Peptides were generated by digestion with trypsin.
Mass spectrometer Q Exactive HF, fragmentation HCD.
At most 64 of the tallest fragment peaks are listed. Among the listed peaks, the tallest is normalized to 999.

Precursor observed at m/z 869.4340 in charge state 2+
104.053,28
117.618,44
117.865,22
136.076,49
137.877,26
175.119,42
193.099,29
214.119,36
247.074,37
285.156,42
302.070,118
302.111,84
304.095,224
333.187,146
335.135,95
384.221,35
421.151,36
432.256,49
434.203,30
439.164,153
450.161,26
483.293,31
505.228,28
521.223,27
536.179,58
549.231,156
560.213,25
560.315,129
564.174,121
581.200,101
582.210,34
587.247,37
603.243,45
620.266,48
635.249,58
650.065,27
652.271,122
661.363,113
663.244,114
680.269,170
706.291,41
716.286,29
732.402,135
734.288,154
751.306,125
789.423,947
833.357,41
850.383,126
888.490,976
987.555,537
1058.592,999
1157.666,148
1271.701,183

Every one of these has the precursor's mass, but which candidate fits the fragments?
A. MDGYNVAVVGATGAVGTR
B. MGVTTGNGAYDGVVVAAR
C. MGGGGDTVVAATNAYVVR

MDGYNVAVVGATGAVGTR, option A. Ion types: b and y; matched: 18 for A, 1 for B and 1 for C.

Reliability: confident, 99%
Assigned peaks: M immonium (104.053) | Y immonium (136.076) | y1 (175.119) | NV internal (214.119) | b2 (247.074) | NVA internal (285.156) | b3 (304.095) | y3 (333.187) | GYN internal (335.135) | NVAV internal (384.221) | y4 (432.256) | GYNV internal (434.203) | DGYN internal (450.161) | y6 (560.315) | b5-NH3 (564.174) | b5 (581.200) | a6 (652.271) | y7 (661.363) | b6-NH3 (663.244) | b6 (680.269) | y8 (732.402) | b7-NH3 (734.288) | b7 (751.306) | y9 (789.423) | b8-NH3 (833.357) | b8 (850.383) | y10 (888.490) | y11 (987.555) | y12 (1058.592) | y13 (1157.666) | y14 (1271.701)